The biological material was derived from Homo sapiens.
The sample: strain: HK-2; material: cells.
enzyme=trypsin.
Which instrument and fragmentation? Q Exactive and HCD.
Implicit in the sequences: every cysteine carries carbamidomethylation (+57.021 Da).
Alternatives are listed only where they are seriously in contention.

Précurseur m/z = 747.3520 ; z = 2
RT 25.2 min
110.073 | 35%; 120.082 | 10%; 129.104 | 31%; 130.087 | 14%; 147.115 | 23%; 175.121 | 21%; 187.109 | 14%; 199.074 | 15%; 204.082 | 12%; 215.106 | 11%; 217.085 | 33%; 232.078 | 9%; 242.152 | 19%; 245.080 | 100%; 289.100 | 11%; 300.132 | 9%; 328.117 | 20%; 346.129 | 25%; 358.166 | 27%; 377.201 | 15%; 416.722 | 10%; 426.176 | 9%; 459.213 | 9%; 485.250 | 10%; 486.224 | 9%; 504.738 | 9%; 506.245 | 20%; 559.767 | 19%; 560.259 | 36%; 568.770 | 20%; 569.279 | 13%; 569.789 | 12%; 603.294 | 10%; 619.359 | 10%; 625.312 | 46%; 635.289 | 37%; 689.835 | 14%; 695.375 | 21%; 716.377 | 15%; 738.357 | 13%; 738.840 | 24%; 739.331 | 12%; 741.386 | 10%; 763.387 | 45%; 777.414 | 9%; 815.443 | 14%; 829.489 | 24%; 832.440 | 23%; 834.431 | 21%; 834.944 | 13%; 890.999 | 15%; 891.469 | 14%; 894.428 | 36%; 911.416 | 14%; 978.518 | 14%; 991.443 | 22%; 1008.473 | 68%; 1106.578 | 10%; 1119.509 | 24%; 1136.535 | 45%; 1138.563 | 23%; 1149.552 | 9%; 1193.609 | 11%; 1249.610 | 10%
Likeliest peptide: DEIQNMKEEMAR
ID confidence: 0.99
Calculated mass: 1492.6650 Da
Precursor error: +16.3 ppm
Cleavages seen: 10 of 11
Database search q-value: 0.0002
Protein's organism: Homo sapiens
Peptide ends: one end was not made by the enzyme
Peak assignments: b2+ at 245.080; y8+ at 1008.473; y10++ at 625.312; y6+ at 763.387; y9+ at 1136.535; y5+ at 635.289; y7+ at 894.428; y9-NH3++ at 560.259; a2+ at 217.085; b3+ at 358.166; y9-NH3+ at 1119.509; precursor-NH3++ at 738.840; y8-NH3+ at 991.443; y1+ at 175.121; y4+ at 506.245; y9++ at 568.770; y9-H2O++ at 559.767; int. IQ at 242.152; y3+ at 377.201; y11++ at 689.835; y10+ at 1249.610; y8++ at 504.738; b4+ at 486.224